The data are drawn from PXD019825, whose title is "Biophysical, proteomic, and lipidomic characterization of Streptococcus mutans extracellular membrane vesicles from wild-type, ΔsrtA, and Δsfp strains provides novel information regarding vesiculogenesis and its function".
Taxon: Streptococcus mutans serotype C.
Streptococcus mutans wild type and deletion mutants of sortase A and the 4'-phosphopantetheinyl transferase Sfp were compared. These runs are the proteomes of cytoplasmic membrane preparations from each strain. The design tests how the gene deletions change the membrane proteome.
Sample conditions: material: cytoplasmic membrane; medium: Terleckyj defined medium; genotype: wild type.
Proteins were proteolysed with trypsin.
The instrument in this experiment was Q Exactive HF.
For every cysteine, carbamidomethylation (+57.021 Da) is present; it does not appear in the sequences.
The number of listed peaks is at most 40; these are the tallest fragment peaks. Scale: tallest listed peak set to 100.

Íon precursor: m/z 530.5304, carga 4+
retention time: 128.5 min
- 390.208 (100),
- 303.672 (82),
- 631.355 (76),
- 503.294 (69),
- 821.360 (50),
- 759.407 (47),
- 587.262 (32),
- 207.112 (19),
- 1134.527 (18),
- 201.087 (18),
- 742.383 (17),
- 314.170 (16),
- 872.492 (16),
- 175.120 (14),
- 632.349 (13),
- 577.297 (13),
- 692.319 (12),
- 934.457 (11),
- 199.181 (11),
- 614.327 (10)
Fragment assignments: y1 +R (175.120) | y3 +TN (390.208) | y4 +I (503.294) | y5 +Q (631.355) | y6 +Q (759.407) | y7 +L (872.492) | b5 (577.297) | b6 +D (692.319) | b7 +E (821.360) | b8 +I (934.457) | b10 +EA (1134.527) | y5-NH3 (614.327) | y6-NH3 (742.383) | a2 (207.112) | EA internal (201.087) | IEA internal (314.170)
Sequence: SFKDVDEIEALLQQITNR [99%]
Mods: none
Molecular formula: C92H151N25O32
Monoisotopic mass: 2118.0957 Da
Precursor mass error: -1.5 ppm
Share of listed intensity explained: 79%
Cleavages seen: 11 of 17
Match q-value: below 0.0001
Organism: Streptococcus mutans
Order not shown by the fragments: S1-V5, E9-A10, T16-N17